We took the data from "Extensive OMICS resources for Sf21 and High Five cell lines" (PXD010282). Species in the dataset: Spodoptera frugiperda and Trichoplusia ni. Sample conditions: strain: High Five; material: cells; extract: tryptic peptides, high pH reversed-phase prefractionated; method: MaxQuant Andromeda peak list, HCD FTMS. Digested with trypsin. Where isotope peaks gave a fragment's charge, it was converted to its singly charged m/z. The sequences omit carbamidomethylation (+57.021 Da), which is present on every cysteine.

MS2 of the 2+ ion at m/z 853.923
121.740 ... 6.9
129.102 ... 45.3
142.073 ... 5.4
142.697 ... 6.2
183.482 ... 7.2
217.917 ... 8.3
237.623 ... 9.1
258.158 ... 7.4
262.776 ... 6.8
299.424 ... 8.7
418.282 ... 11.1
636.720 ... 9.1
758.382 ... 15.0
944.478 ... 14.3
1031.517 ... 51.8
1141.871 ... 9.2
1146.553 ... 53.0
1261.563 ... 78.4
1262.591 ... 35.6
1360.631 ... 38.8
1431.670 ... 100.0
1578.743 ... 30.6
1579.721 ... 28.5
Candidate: KFAVDDSSVSGYIYR, probability 99%
Modified residues: none; Formula: C77H115N19O25; Calculated monoisotopic mass: 1705.8312 Da; Share of listed intensity explained: 66%; Bond coverage: 8 of 14
Annotation:
121.740 ... 6.9 [unknown]
129.102 ... 45.3 [unknown]
142.073 ... 5.4 [unknown]
142.697 ... 6.2 [unknown]
183.482 ... 7.2 [unknown]
217.917 ... 8.3 [unknown]
237.623 ... 9.1 [unknown]
258.158 ... 7.4 [b2-H2O]
262.776 ... 6.8 [unknown]
299.424 ... 8.7 [unknown]
418.282 ... 11.1 [unknown]
636.720 ... 9.1 [unknown]
758.382 ... 15.0 [y6]
944.478 ... 14.3 [y8]
1031.517 ... 51.8 [y9]
1141.871 ... 9.2 [unknown]
1146.553 ... 53.0 [y10]
1261.563 ... 78.4 [y11]
1262.591 ... 35.6 [unknown]
1360.631 ... 38.8 [y12]
1431.670 ... 100.0 [y13]
1578.743 ... 30.6 [y14]
1579.721 ... 28.5 [unknown]